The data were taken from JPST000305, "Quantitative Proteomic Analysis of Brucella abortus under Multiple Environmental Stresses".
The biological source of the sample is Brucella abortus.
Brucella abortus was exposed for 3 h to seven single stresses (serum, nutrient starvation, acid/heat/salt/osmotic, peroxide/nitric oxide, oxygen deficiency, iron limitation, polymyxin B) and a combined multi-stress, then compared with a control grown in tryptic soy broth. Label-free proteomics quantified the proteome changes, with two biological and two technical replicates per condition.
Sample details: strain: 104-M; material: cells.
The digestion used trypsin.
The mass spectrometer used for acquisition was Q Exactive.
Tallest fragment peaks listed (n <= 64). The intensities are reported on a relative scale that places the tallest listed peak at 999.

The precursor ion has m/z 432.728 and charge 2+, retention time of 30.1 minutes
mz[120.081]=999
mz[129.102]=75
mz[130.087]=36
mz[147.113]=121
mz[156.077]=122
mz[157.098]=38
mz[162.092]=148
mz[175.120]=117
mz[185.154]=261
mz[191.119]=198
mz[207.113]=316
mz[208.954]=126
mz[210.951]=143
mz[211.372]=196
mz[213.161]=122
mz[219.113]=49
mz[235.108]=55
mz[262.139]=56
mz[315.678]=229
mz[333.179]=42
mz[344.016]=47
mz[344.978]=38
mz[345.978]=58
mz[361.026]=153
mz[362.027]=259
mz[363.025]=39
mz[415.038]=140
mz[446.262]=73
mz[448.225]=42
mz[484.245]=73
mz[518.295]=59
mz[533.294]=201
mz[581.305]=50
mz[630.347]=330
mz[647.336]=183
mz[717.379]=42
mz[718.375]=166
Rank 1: FSPSLADK
Probability: 99%
Chemical formula: C39H61N9O13 | Bond coverage: 7 of 7 | Source protein: Probable 2' cyclic ADP-D-ribose synthase TcpB (btp1, Q2YPC4) | Position in protein: 222-229 | Species: Brucella abortus | Neutral mass: 863.441 Da | Residues the ladder does not order: none
Labelled peaks:
mz,ion
147.113,y1
262.139,y2
333.179,y3
446.262,y4
533.294,y5
630.347,y6
315.678,y6(2+)
717.379,y7
235.108,b2
129.102,y1-H2O
130.087,y1-NH3
207.113,a2
484.245,internal PSLAD
120.081,F immonium